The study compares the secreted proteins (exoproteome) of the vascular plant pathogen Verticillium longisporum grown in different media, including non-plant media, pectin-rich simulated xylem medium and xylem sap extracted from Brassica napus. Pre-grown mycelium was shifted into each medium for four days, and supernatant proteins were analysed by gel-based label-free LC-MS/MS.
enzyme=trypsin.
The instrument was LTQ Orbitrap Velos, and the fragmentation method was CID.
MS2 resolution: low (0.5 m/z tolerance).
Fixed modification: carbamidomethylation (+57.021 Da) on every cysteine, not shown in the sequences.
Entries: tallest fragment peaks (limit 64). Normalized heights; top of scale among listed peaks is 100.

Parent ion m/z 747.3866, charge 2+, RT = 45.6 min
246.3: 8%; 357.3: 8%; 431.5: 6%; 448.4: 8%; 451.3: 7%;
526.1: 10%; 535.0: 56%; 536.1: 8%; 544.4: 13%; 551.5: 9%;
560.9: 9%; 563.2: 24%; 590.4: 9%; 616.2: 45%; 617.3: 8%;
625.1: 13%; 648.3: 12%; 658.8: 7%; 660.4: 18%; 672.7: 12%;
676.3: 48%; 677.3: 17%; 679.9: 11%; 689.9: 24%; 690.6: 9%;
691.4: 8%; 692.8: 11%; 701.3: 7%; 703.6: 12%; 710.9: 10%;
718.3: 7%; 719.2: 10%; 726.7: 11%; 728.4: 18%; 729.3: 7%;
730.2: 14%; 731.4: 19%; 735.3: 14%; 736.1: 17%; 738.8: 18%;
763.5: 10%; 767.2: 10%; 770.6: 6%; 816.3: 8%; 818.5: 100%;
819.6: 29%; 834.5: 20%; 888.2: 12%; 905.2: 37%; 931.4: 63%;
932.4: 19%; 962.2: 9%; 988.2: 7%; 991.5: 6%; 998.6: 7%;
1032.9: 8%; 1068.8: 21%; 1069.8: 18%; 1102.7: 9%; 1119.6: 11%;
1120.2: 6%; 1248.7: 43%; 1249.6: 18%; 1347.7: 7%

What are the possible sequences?
DFYHLSAATLEVK
Conf.: 99%

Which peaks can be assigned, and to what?
y(2) 246.3
y(3)-H2O or y(7)-H2O²⁺ 357.3
y(10)²⁺ 535.0
b(4) 563.2
y(11)²⁺ 616.2
a(5) 648.3
y(6) 660.4
b(5) 676.3
b(5) isotope 677.3
y(12)²⁺ 689.9
y(7) 731.4
b(6) 763.5
b(7)-H2O 816.3
y(8) 818.5
y(8) isotope 819.6
b(7) 834.5
b(8) 905.2
y(9) 931.4
y(9) isotope 932.4
y(10) 1068.8
y(10) isotope 1069.8
b(10) 1119.6
b(11) 1248.7
b(11) isotope 1249.6
b(12) 1347.7

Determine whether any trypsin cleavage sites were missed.
None present.

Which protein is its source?
asparagine synthase (glutamine-hydrolyzing) (BN1708_005287, A0A0G4M9R8), residues 772 to 784 (not unique: other genes encoding it, 4).